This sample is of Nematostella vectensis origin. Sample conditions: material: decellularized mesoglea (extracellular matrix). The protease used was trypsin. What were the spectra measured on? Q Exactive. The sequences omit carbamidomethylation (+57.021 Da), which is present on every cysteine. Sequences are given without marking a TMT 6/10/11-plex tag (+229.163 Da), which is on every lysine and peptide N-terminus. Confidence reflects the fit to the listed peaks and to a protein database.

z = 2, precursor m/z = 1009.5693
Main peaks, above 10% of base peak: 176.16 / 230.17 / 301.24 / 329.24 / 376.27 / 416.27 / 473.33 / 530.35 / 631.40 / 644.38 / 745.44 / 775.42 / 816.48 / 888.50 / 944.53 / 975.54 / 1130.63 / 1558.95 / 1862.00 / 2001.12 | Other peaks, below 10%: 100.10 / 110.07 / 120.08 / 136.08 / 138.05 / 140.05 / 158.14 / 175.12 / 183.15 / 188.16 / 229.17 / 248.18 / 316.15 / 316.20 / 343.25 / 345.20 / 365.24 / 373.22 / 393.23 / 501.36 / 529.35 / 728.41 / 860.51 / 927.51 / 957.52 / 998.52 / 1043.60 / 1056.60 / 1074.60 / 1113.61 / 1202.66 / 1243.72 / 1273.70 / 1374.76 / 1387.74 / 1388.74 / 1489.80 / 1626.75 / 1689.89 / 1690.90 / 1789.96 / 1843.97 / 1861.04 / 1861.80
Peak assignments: 376.27 y1 | 473.33 y2 | 530.35 y3 | 631.40 y4 | 745.44 y5 | 816.48 y6 | 944.53 y7 | 1043.60 y8 | 1130.63 y9 | 1243.72 y10 | 1374.76 y11 | 1689.89 y14 | 329.24 b1 | 416.27 b2 | 529.35 b3 | 644.38 b4 | 775.42 b5 | 888.50 b6 | 975.54 b7 | 1074.60 b8 | 1202.66 b9 | 1273.70 b10 | 1387.74 b11 | 728.41 y5-NH3 | 927.51 y7-NH3 | 1113.61 y9-NH3 | 957.52 b7-H2O | 1056.60 b8-H2O | 301.24 a1 | 501.36 a3 | 860.51 a6 | 316.15 int(SLD) | 230.17 intact tag
ID: VSLDMLSVQANTGPK
Est. probability: 0.99
Modified residues: only the fixed ones | Chemical formula: C82[13C]8H154N20[15N]2O27S | Error: -2.1 ppm | Intensity explained: 76% | Protein match: Glycosyl transferase CAP10 domain-containing protein (NEMVEDRAFT_v1g179785, A7RMI0) | Taxon: Nematostella vectensis | Precursor neutral mass: 2017.124 Da | Stretches of unproven order: none